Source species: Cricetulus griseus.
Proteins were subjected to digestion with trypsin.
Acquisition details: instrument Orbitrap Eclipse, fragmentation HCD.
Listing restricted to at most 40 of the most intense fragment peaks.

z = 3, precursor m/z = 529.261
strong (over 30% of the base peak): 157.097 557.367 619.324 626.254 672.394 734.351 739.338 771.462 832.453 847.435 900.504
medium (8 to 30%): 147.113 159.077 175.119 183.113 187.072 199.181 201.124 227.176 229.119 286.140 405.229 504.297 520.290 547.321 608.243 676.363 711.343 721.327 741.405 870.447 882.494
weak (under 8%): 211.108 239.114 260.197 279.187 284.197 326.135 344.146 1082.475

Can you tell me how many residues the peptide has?
14 residues long.

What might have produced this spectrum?
HTQDSGIIDDVMVR (very high, 99%)

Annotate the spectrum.
y1 at 175.12, y3 at 405.23, y4 at 504.30, y5 at 619.32, y6 at 734.35, y7 at 847.44, b2 at 239.11, b6 at 626.25, b7 at 739.34, b10 at 1082.48, b6-H2O at 608.24, b7-H2O at 721.33, a7 at 711.34, int. II-CO at 199.18, int. ID-CO at 201.12, int. II at 227.18, int. ID at 229.12, int. GII at 284.20, int. IDD at 344.15
Probable co-eluting peptide: GVEVDPSLIK, 2+, precursor 528.80. Ions: y1 at 147.11, b2 at 157.10, y2 at 260.20, b3 at 286.14, y5 at 557.37, y6 at 672.39, y7 at 771.46, y8 at 900.50